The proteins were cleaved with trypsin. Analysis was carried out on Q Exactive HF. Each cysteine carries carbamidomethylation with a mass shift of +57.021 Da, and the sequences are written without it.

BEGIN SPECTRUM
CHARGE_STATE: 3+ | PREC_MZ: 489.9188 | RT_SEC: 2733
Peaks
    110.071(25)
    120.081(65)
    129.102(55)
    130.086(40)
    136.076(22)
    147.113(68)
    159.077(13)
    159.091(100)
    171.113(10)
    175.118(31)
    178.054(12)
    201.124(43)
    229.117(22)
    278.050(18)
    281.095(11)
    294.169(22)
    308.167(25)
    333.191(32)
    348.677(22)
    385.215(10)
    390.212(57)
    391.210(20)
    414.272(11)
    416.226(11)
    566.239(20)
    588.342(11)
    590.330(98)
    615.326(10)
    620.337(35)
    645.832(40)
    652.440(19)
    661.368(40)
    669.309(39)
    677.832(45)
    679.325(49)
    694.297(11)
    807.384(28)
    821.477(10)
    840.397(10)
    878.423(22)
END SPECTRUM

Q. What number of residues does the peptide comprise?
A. A total of 12 residues.

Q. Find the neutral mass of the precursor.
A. 1466.735 Da, the result of (m/z minus 1.00728) times 3.

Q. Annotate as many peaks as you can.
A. y1 (147.113); y2 (333.191); y3 (390.212); y5 (590.330); y6 (661.368); y11²⁺ (677.832); b2 (229.117); b3 (385.215); b5 (679.325); b6 (807.384); b7 (878.423); y1-H2O (129.102); y1-NH3 (130.086); y11-CH4SO²⁺ (645.832); b5-CH4SO (615.326); a2 (201.124); internal-TG (159.077); internal-AV (171.113); internal-DRFM(+15.99) (566.239); imm(F) (120.081); imm(W) (159.091)

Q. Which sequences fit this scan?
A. IDRFM(+15.99)QAVTGWK 99%

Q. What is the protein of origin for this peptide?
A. Angiotensinogen (AGT, P01019), residues 242 to 253.